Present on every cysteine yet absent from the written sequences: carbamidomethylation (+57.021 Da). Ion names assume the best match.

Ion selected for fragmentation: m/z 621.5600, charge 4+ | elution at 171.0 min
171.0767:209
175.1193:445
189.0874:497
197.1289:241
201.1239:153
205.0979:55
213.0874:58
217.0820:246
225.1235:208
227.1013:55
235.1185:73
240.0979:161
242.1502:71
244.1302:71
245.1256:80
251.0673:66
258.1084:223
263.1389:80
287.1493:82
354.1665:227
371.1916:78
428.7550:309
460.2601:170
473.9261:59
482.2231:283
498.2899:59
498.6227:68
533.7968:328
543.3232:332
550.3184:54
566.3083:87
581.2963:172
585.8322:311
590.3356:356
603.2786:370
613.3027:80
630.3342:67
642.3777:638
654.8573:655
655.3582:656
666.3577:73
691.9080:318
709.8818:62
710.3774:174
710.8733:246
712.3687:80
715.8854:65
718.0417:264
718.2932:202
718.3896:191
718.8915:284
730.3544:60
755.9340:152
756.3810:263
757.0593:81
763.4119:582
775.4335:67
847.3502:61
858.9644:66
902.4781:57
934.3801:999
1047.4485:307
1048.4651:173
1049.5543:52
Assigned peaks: 175.1193 -> y1, 666.3577 -> y6, 763.4119 -> y7, 460.2601 -> y8++, 533.7968 -> y9++, 590.3356 -> y10++, 654.8573 -> y11++, 718.8915 -> y12++, 775.4335 -> y13++, 718.0417 -> y18+++, 756.3810 -> y19+++, 217.0820 -> b2, 718.2932 -> b6, 934.3801 -> b8, 1047.4485 -> b9, 245.1256 -> y2-NH3, 902.4781 -> y8-NH3, 1049.5543 -> y9-NH3, 709.8818 -> y12-H2O++, 710.3774 -> y12-NH3++, 189.0874 -> a2, 201.1239 -> internal SI, 205.0979 -> internal FG, 240.0979 -> internal QE-H2O, 242.1502 -> internal LQ, 258.1084 -> internal QE, 371.1916 -> internal LQE, 655.3582 -> y11++ 13C, 710.8733 -> y12-NH3++ 13C
Candidate: SEDTRETDLQELFRPFGSISR 99%
Chemical formula: C106H167N31O38
Theoretical neutral mass: 2482.2088 Da
Error: +0.8 ppm
Intensity explained: 59%
Protein match: Eukaryotic translation initiation factor 3 subunit G (EIF3G, O75821)
Position in protein: 247-267
Organism: Homo sapiens
Measured neutral mass: 2482.211 Da
Residues whose order the peaks leave open: S1-E2, T4-E6, T7-D8, F16-S20

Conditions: This one is from Homo sapiens. The data were collected using HCD fragmentation.